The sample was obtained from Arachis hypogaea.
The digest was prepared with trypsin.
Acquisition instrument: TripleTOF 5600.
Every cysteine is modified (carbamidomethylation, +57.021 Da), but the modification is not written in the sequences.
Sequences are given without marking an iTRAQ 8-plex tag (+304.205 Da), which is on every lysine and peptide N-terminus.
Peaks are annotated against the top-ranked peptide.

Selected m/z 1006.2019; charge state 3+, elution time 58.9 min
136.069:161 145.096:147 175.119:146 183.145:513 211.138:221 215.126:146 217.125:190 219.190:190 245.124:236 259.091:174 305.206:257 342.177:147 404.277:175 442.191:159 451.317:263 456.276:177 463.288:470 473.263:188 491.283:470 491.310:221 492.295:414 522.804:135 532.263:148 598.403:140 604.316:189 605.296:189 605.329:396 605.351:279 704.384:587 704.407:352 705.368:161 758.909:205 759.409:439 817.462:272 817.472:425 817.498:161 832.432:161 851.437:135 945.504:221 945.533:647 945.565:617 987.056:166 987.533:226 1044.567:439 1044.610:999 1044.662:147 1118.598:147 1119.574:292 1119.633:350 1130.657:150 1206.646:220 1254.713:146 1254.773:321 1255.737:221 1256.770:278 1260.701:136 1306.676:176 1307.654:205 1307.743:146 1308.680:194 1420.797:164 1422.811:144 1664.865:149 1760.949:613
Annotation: 175.119: y1 | 605.329: b4 | 704.384: b5 | 759.409: y13++ | 817.472: b6 | 945.533: b7 | 1044.610: b8 | 1119.574: y9 | 1254.713: b10 | 1307.654: y11 | 1664.865: y14
Peptide candidates:
1) AGGDVIQVPLPFPLTSPN(deam)EIITEFR selected as M+1 | 80%
Observed mass: 3015.584 Da (M+1 peak)